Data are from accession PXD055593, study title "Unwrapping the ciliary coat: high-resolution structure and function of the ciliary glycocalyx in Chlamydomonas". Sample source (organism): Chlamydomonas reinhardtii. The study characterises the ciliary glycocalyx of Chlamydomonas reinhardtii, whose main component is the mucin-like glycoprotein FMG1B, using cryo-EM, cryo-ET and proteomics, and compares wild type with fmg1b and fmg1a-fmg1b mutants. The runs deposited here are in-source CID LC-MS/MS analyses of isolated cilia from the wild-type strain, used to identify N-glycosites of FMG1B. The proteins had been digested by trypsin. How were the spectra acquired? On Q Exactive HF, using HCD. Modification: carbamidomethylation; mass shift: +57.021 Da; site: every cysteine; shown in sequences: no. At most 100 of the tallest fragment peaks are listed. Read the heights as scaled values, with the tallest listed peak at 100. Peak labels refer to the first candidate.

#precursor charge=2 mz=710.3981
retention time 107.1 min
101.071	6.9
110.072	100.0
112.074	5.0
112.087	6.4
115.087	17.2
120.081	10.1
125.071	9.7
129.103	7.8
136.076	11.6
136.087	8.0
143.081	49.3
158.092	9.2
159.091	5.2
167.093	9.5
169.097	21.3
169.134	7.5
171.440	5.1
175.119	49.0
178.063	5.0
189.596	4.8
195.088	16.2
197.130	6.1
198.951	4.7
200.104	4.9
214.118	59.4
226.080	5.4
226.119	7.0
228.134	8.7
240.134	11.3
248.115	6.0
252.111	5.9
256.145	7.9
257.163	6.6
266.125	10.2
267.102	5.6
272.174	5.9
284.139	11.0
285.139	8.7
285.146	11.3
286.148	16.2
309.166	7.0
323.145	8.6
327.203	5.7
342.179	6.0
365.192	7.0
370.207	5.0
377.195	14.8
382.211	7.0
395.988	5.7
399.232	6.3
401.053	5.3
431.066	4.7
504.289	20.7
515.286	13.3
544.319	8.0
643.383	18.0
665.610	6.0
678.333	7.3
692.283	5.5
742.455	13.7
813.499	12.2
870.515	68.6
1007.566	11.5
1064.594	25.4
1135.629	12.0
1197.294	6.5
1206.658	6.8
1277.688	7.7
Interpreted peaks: 175.119 y1 +R; 544.319 y4 +QLQ; 643.383 y5 +V; 742.455 y6 +V; 813.499 y7 +A; 870.515 y8 +G; 1007.566 y9 +H; 504.289 y9^2; 1064.594 y10 +G; 1135.629 y11 +A; 1206.658 y12 +A; 1277.688 y13 +A; 143.081 b2 +AA; 214.118 b3 +A; 678.333 b9; 158.092 y1-NH3; 286.148 y2-NH3; 399.232 y3-NH3; 125.071 b2-H2O; 115.087 a2; 167.093 internal-GH-CO; 195.088 internal-GH; 200.104 internal-AAG; 228.134 internal-VQ; 252.111 internal-GHG; 266.125 internal-AGH; 323.145 internal-AGHG; 327.203 internal-VVQ; 365.192 internal-HGAV; 370.207 internal-QLQ; 101.071 imm(Q); 110.072 imm(H); 112.087 imm(R-NH3)
Possible sequences:
* AAAAAGHGAVVQLQR: 99%
Chemical formula: C60H102N22O18
Calculated mass: 1418.7742 Da
Explained intensity: 70%
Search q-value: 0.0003
Source protein: 5-methyltetrahydropteroyltriglutamate--homocysteine S-methyltransferase (CHLRE_03g180750v5, A8JH37)
Residues: 393-407
Protein's organism: Chlamydomonas reinhardtii
Observed mass: 1418.782 Da
Residues whose order the peaks leave open: Q12-Q14